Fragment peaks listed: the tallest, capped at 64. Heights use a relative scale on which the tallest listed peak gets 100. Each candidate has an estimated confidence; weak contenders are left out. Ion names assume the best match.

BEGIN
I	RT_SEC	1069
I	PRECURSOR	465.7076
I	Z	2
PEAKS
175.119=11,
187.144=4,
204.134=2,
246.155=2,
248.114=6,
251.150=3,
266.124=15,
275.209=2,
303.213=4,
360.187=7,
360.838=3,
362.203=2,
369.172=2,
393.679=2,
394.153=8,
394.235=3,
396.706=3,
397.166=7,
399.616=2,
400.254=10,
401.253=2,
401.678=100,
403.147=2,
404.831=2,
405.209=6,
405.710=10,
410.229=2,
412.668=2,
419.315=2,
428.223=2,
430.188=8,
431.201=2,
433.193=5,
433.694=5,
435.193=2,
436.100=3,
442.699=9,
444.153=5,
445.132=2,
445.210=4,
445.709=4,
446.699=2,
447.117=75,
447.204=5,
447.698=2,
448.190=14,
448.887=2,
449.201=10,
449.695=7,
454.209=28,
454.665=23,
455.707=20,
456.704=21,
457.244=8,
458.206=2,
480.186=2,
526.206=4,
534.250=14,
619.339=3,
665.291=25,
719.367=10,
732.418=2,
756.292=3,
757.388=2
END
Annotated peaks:
- 175.12: y1
- 405.21: y3
- 534.25: y4
- 665.29: y5
- 401.68: y6++
- 430.19: y7++
- 266.12: b3
- 397.17: b4
- 526.21: b5
- 756.29: b7
- 248.11: b3-H2O
- 369.17: a4
- 456.70: precursor-H2O++
Best hit: AGHMETER
Confidence: 99%
Competing matches: nothing close
Elemental formula: C36H59N13O14S
Calculated monoisotopic mass: 929.4025 Da
Mass error: -2.0 ppm
Bonds covered: 6 of 7
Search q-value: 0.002
Neutral mass: 929.401 Da

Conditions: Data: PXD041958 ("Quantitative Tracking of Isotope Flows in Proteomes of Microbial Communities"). Sample details: organism: acid mine drainage microbial community; material: biofilm; time: time point 0; setting: laboratory bioreactor, 40 °C, aerobic. For digestion, trypsin was used. The spectra come from LTQ Orbitrap Velos, and fragmentation was by CID.